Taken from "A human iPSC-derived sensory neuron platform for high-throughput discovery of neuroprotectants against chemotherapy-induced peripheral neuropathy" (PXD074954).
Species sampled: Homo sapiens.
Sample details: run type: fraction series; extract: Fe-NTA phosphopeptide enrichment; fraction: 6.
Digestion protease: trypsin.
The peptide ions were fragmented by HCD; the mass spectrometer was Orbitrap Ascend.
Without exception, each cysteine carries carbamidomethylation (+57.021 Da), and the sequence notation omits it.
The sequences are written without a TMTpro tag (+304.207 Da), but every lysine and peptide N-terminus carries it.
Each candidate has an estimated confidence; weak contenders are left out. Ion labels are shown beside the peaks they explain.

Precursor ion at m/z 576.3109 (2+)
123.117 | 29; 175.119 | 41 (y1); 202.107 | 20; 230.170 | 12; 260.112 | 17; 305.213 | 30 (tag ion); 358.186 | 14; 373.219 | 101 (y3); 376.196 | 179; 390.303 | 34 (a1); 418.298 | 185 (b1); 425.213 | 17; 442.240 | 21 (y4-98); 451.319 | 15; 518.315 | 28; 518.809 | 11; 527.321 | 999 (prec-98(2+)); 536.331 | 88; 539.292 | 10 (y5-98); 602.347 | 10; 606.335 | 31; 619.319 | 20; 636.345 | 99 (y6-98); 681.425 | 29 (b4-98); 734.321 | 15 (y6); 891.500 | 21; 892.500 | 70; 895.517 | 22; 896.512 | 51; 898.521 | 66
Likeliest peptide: LPPS[Phospho]PTR
Chance of being right: 80%
Also possible: IPPS[Phospho]TPR [20%]
The fragments do not clearly separate these candidates.
Measured neutral mass: 1150.607 Da